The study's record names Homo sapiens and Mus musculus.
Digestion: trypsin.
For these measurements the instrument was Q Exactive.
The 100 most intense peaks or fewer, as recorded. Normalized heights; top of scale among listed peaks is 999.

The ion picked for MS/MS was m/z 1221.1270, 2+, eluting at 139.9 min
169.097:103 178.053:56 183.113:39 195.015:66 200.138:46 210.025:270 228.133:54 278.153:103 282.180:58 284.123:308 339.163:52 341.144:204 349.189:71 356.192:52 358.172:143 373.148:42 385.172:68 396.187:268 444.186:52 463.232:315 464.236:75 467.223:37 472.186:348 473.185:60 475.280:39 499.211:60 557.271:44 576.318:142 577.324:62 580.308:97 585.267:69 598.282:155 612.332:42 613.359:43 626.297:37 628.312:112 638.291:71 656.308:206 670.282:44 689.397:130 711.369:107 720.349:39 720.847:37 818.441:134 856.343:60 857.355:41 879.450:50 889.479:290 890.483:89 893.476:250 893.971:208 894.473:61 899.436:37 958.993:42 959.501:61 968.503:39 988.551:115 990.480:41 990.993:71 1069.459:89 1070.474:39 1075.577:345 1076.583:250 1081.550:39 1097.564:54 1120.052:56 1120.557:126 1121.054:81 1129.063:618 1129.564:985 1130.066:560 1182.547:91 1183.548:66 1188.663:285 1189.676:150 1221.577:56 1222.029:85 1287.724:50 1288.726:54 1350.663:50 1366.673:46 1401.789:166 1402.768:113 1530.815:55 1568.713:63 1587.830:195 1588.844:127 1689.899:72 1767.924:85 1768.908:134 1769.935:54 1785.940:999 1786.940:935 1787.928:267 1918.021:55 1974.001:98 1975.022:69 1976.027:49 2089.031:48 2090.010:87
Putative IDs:
1) LAPAN[+0.9840]GMPTGENVISVAELINAMK (very high, 99%)
Formula: C105H177N27O35S2
Calculated mass: 2440.2342 Da
Backbone bonds with an ion: 20 of 23
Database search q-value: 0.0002
Taxon: Homo sapiens
Order not shown by the fragments: L1-A2, P8-T9, M23-K24
Matched peaks: y2 278.15 | y3 349.19 | y4 463.23 | y5 576.32 | y6 689.40 | y7 818.44 | y8 889.48 | y9 988.55 | y10 1075.58 | y11 1188.66 | y12 1287.72 | y13 1401.79 | y14 1530.82 | y15 1587.83 | y17 1785.94 | y17++ 893.48 | y18++ 958.99 | y19 1974.00 | y20 2089.03 | y22++ 1129.06 | b3 282.18 | b7 656.31 | b14 1366.67 | y17-H2O 1767.92 | y17-NH3 1768.91 | y22-H2O++ 1120.05 | y22-NH3++ 1120.56 | b7-H2O 638.29 | a7 628.31 | int. AP 169.10 | int. IN-CO 200.14 | int. IN 228.13 | int. PAN[+0.9840] 284.12 | int. PAN[+0.9840]G 341.14 | int. PTGE 385.17 | int. PAN[+0.9840]GM 472.19 | int. PTGEN 499.21 | int. PTGENV 598.28 | y4 M+1 464.24 | int. PAN[+0.9840]GM M+1 473.19 | y5 M+1 577.32 | y8 M+1 890.48 | y17++ M+1 893.97 | y17++ M+2 894.47 | y18++ M+1 959.50 | y10 M+1 1076.58 | y22-NH3++ M+1 1121.05 | y22++ M+1 1129.56 | y22++ M+2 1130.07 | y11 M+1 1189.68 | y12 M+1 1288.73 | y15 M+1 1588.84 | y17 M+1 1786.94 | y17 M+2 1787.93